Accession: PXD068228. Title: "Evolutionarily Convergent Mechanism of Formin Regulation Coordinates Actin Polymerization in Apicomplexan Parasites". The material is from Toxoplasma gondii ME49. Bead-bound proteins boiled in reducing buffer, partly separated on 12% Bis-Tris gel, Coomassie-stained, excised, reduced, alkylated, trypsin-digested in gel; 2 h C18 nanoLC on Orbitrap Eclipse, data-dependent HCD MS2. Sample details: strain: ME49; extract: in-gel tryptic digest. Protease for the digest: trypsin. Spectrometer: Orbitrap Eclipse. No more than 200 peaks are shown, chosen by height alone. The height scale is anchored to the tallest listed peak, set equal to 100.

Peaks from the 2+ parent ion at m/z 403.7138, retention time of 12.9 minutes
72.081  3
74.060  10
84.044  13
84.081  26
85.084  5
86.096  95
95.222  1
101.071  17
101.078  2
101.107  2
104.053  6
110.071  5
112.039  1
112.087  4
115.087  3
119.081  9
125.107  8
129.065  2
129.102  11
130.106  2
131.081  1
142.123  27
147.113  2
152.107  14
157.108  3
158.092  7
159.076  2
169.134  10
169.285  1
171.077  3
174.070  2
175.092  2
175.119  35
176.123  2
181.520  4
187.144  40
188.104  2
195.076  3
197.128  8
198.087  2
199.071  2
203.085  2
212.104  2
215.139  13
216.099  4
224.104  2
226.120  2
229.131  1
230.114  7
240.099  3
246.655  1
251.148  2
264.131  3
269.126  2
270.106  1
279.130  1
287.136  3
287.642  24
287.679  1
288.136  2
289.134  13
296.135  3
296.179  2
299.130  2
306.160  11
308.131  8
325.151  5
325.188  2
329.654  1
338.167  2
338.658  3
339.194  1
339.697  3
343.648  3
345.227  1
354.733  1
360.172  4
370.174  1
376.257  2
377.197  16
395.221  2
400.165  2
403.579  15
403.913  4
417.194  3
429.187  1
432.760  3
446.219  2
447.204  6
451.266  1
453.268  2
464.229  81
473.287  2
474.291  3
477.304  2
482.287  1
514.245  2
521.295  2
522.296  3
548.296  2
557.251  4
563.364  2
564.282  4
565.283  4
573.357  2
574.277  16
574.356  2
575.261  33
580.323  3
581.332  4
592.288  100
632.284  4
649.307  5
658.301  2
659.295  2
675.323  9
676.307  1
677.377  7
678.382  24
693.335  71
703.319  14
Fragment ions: 175.12 -> y1, 306.16 -> y2, 377.20 -> y3, 464.23 -> y4, 592.29 -> y5, 693.34 -> y6, 215.14 -> b2, 157.11 -> y1-H2O, 158.09 -> y1-NH3, 289.13 -> y2-NH3, 360.17 -> y3-NH3, 446.22 -> y4-H2O, 447.20 -> y4-NH3, 224.10 -> y4-NH3++, 574.28 -> y5-H2O, 575.26 -> y5-NH3, 287.64 -> y5-H2O++, 675.32 -> y6-H2O, 676.31 -> y6-NH3, 338.17 -> y6-H2O++, 338.66 -> y6-NH3++, 197.13 -> b2-H2O, 325.19 -> b3-H2O, 187.14 -> a2, 175.09 -> internal AM-CO, 188.10 -> internal QS-CO, 198.09 -> internal QS-H2O, 203.09 -> internal AM, 212.10 -> internal TQ-H2O, 216.10 -> internal QS, 230.11 -> internal TQ, 269.13 -> internal QSA-H2O, 287.14 -> internal QSA, 74.06 -> T immonium, 84.04 -> Q-NH3 immonium, 86.10 -> L/I immonium, 101.07 -> Q immonium, 104.05 -> M immonium, 112.09 -> R-NH3 immonium, 176.12 -> y1 isotope
Putative peptide: LTQSAMR, 99%
PTMs: none
Molecular formula: C32H59N11O11S
Calculated mass: 805.4116 Da
Matched intensity: 67%
Bond coverage: 6 of 6
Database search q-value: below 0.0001
Measured neutral mass: 805.413 Da
Probably co-isolated: GTHIVGAPTTKK/3 at m/z 403.90, with 147.11 -> y1, 159.08 -> b2, 296.14 -> b3, 376.26 -> y3, 477.30 -> y4, 574.36 -> y5